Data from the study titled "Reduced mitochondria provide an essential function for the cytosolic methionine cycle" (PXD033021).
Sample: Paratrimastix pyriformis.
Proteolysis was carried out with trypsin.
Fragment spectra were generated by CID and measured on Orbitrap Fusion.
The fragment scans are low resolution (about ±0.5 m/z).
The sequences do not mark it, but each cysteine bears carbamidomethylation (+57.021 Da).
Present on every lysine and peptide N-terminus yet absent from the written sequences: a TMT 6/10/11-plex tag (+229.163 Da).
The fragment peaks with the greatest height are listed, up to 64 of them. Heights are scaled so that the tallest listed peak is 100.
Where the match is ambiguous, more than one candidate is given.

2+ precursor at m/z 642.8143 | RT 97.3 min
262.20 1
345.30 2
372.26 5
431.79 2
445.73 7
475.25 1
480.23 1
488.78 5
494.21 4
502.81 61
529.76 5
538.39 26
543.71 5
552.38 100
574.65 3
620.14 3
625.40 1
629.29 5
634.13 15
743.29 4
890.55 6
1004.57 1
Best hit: DFHNFNVY, probability 99%
Formula: C58[13C]4H82N13[15N]O16 | Calculated monoisotopic mass: 1283.6138 Da | Intensity explained: 77% | Bonds covered: 6 of 7 | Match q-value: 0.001 | Protein: Cobalamin synthesis protein P47K (PAPYR_6463, A0ABQ8UME8) | Organism: Paratrimastix pyriformis | Precursor neutral mass: 1283.614 Da | Residues whose order the peaks leave open: F2-H3
Fragment matches:
mz,ion
345.30,b1
629.29,b3
372.26,b4^2+
890.55,b5
445.73,b5^2+
1004.57,b6
502.81,b6^2+
552.38,b7^2+
634.13,prec-H2O^2+